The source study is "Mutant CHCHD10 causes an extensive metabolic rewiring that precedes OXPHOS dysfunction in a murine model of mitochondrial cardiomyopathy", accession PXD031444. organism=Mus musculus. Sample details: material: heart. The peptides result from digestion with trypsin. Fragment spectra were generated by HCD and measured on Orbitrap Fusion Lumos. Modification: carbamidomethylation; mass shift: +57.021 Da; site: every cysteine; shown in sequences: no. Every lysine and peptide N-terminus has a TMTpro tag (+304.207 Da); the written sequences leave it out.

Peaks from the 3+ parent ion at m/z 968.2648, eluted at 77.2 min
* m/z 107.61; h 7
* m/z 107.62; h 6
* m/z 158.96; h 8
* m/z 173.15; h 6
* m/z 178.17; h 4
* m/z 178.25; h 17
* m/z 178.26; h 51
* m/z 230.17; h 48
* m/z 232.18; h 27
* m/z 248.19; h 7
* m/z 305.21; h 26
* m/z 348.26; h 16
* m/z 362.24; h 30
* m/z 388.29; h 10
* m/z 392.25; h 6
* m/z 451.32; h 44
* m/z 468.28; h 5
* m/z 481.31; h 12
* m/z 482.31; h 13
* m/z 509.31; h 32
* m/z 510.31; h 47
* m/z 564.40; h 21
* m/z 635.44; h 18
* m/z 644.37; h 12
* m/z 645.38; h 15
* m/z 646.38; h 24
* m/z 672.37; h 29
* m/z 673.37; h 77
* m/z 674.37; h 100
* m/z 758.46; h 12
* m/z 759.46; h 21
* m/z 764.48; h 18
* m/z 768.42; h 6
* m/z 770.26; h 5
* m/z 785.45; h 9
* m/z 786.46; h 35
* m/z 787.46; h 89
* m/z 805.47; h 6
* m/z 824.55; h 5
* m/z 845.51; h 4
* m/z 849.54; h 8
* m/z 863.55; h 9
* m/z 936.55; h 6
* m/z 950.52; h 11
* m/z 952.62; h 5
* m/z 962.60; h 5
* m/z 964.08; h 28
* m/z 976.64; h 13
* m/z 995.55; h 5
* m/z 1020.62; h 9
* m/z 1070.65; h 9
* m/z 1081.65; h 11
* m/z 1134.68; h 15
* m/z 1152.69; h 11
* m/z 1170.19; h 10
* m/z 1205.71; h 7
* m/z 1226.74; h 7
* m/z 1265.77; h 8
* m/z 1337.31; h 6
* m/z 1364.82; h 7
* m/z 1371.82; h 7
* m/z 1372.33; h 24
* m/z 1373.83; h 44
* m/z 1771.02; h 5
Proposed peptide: SKQEALKNDLVEALK (near certain, 99%)
Chemical formula: C105[13C]28H228N24[15N]8O37 | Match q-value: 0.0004 | Residues whose order the peaks leave open: N8-D9
Ion assignments: 305.21 tag ion | 392.25 b1 | 451.32 y1 | 564.40 y2 | 635.44 y3 | 764.48 y4 | 824.55 b2 | 849.54 b7^2 | 863.55 y5 | 952.62 b3 | 962.60 parent-NH3^3 | 964.08 b9^2 | 976.64 y6 | 1020.62 b10^2 | 1081.65 b4 | 1134.68 b12^2 | 1152.69 b5 | 1170.19 b13^2 | 1205.71 y8 | 1226.74 b14^2 | 1265.77 b6